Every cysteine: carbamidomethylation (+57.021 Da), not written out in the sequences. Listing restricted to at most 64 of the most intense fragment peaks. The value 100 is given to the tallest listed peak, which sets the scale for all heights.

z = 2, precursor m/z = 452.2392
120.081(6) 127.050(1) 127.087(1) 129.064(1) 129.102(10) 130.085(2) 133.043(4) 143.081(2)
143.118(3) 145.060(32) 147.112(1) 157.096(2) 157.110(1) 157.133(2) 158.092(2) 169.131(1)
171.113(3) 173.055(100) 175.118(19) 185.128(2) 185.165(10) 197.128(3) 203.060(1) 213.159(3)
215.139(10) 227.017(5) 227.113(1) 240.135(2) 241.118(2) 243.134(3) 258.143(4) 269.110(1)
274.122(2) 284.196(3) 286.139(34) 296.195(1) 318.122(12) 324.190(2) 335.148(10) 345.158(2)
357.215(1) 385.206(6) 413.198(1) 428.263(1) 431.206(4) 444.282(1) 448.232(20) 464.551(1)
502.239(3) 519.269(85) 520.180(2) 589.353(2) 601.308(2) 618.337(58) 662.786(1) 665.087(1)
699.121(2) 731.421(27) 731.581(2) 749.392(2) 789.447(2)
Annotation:
| m/z | ion |
|---|---|
| 175.118 | y1 +R |
| 335.148 | y2 +C |
| 448.232 | y3 +L |
| 519.269 | y4 +A |
| 618.337 | y5 +V |
| 731.421 | y6 +L |
| 173.055 | b1 +(carb)-E |
| 286.139 | b2 +L |
| 385.206 | b3 +V |
| 158.092 | y1-NH3 |
| 318.122 | y2-NH3 |
| 431.206 | y3-NH3 |
| 502.239 | y4-NH3 |
| 601.308 | y5-NH3 |
| 145.060 | a1 |
| 258.143 | a2 |
| 357.215 | a3 |
| 143.118 | internal VA-CO |
| 157.133 | internal AL-CO |
| 171.113 | internal VA |
| 185.128 | internal AL |
| 185.165 | internal LV-CO |
| 213.159 | internal LV |
| 274.122 | internal LC |
| 284.196 | internal LVA |
| 345.158 | internal ALC |
| 133.043 | imm. C(cam) |
Plausible peptides:
1. (carb)-ELVALCR | 90%
Calculated mass: 902.4644 Da
Mass error: -0.6 ppm
Backbone bonds with an ion: 6 of 6
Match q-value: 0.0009
Source protein: Epiplakin (EPPK1, P58107)

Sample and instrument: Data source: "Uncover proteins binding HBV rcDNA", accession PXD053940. The origin of the sample is Homo sapiens. Biotinylated HBV rcDNA on streptavidin magnetic beads incubated 5 min with HepG2-NTCP-K7 extract; washed, proteins eluted in 8 M urea, digested; LC-MS/MS on Orbitrap Exploris 480. Experimental condition: strain: HepG2-NTCP-K7; material: cell extract; time: 5 min; extract: streptavidin bead pull-down, urea elution. Proteins were subjected to digestion with trypsin. Instrument: Orbitrap Exploris 480, HCD.